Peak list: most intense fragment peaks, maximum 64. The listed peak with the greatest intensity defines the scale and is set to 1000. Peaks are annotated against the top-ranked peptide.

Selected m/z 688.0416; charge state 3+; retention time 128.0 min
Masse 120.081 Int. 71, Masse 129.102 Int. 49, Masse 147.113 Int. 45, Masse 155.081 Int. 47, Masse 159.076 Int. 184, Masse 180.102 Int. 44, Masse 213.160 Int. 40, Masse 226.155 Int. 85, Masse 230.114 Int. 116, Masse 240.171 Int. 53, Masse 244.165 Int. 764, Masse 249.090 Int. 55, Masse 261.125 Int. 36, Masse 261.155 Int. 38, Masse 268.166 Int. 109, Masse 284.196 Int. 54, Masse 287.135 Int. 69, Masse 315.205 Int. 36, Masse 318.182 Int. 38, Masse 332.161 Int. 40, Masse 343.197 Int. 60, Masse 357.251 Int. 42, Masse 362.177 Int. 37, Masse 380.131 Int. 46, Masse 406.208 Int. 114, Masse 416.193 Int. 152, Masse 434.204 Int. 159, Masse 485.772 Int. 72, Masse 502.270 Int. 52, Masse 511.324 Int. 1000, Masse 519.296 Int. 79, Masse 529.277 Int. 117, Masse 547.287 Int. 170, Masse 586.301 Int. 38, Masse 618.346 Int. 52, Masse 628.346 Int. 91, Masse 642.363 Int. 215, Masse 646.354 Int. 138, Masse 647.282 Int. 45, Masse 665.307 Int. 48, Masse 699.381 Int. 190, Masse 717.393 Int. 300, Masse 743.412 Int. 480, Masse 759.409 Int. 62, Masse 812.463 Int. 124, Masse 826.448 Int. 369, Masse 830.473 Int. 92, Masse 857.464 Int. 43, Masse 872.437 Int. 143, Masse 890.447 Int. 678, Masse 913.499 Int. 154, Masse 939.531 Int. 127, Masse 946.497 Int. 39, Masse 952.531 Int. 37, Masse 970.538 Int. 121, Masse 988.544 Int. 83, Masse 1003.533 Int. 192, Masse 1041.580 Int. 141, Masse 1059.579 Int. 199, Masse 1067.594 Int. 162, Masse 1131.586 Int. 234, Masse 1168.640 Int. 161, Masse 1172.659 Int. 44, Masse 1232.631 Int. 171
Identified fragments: 147.11: y1, 244.17: y2, 357.25: y3, 511.32: y5, 642.36: y6, 743.41: y7, 890.45: y8, 1003.53: y9, 502.27: y9++, 1131.59: y11, 1232.63: y12, 952.53: y19++, 159.08: b2, 230.11: b3, 287.14: b4, 434.20: b5, 547.29: b6, 646.35: b7, 717.39: b8, 830.47: b9, 988.54: b11, 1059.58: b12, 1172.66: b13, 129.10: y1-H2O, 226.16: y2-H2O, 826.45: y8-CH4SO, 872.44: y8-H2O, 939.53: y9-CH4SO, 1067.59: y11-CH4SO, 1168.64: y12-CH4SO, 416.19: b5-H2O, 529.28: b6-H2O, 628.35: b7-H2O, 699.38: b8-H2O, 812.46: b9-H2O, 970.54: b11-H2O, 1041.58: b12-H2O, 406.21: a5, 519.30: a6, 155.08: internal PG, 213.16: internal IV, 249.09: internal M[+15.9949]T, 261.13: internal IM[+15.9949], 268.17: internal PGL, 284.20: internal IVA, 318.18: internal GFI, 332.16: internal AIM[+15.9949], 343.20: internal ALTG, 362.18: internal IM[+15.9949]T, 380.13: internal M[+15.9949]TM, 120.08: Imm-F
Plausible peptides: {"TGAGFIVALTGAIM[+15.9949]TMPGLPK": "near certain"}
Modified residues: oxidation on M14 | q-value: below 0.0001 | Protein's organism: Staphylococcus aureus | Measured neutral mass: 2061.103 Da | Residues the ladder does not order: T1-G2, P17-G18

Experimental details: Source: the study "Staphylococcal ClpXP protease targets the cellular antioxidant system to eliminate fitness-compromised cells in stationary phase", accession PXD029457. The sample was prepared from Staphylococcus aureus. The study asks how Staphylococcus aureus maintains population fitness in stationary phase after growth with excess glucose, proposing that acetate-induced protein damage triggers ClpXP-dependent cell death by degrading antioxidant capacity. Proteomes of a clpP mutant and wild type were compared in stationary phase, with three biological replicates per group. Digestion was done with trypsin. The mass spectrometer used for acquisition was Orbitrap Fusion Lumos.